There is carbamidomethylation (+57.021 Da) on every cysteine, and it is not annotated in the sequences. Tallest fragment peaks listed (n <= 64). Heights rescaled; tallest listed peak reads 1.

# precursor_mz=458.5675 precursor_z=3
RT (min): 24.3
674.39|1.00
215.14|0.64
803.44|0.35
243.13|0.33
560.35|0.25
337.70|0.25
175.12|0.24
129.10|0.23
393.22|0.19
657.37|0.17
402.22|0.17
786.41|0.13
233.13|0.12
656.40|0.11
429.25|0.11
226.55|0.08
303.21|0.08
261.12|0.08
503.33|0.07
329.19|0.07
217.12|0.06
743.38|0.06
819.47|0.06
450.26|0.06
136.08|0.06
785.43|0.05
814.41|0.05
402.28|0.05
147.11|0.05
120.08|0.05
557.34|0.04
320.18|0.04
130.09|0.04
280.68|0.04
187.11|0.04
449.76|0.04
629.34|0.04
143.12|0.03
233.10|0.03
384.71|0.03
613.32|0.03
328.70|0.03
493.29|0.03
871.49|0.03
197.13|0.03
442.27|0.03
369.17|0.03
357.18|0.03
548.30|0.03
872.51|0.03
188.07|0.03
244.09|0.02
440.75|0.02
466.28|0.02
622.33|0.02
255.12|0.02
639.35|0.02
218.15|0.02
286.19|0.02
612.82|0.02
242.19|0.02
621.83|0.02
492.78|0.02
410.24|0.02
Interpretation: MEELKNYYKR
Estimated confidence: 90%
Competing matches: n/a
Mods: none; Formula: C61H96N16O18S; Calculated mass: 1372.6809 Da; Intensity explained: 12%; Backbone bonds with an ion: 8 of 9; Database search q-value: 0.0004; Species: Fervidobacterium pennivorans; Neutral mass: 1372.681 Da
Peaks accounted for:
- 136.08: Imm-Y
- 175.12: y1
- 233.10: a2
- 286.19: y2-NH3
- 303.21: y2
- 466.28: y3
- 492.78: y7 2+
- 548.30: y8-H2O 2+
- 612.82: y9-H2O 2+
- 613.32: y9-H2O 2+ M+1
- 621.83: y9 2+
- 622.33: y9 2+ M+1
- 629.34: y4
- 743.38: y5
- 871.49: y6

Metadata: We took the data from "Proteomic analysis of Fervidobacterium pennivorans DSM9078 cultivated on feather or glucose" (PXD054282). Sample origin: Fervidobacterium pennivorans DSM 9078. Digestion enzyme: trypsin. Data acquired on Orbitrap Exploris 480.